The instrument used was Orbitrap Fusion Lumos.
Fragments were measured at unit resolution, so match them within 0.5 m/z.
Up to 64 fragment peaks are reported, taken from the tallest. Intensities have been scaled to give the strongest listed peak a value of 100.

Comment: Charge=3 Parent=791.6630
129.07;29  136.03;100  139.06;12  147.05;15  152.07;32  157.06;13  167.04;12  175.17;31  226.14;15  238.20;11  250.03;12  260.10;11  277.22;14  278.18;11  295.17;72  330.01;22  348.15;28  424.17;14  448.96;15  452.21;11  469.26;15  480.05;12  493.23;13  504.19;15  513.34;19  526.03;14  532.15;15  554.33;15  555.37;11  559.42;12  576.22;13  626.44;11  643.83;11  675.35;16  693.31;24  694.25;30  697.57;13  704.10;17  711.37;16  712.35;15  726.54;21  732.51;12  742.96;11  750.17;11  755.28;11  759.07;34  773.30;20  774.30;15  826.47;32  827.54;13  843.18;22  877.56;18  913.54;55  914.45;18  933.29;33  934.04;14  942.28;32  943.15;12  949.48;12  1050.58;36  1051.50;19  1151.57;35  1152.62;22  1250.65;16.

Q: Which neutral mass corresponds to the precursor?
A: The m/z less the proton mass (1.00728), all multiplied by 3, is 2371.967 Da.

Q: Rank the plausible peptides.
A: S[Phospho]PKES[Phospho]PAHEVTHSNSGVYMR [0.99]

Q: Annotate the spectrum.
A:
m/z 175.17: y1
m/z 469.26: y3
m/z 826.47: y7
m/z 913.54: y8
m/z 1050.58: y9
m/z 526.03: y9²⁺
m/z 1151.57: y10
m/z 576.22: y10²⁺
m/z 1250.65: y11
m/z 843.18: y15²⁺
m/z 877.56: y16-H3PO4²⁺
m/z 942.28: y17-H3PO4²⁺
m/z 295.17: b3-H3PO4
m/z 504.19: b4-H2O
m/z 448.96: b8-H3PO4²⁺
m/z 513.34: b9-H3PO4²⁺
m/z 136.03: immonium Y
m/z 827.54: y7 13C
m/z 914.45: y8 13C
m/z 1051.50: y9 13C
m/z 1152.62: y10 13C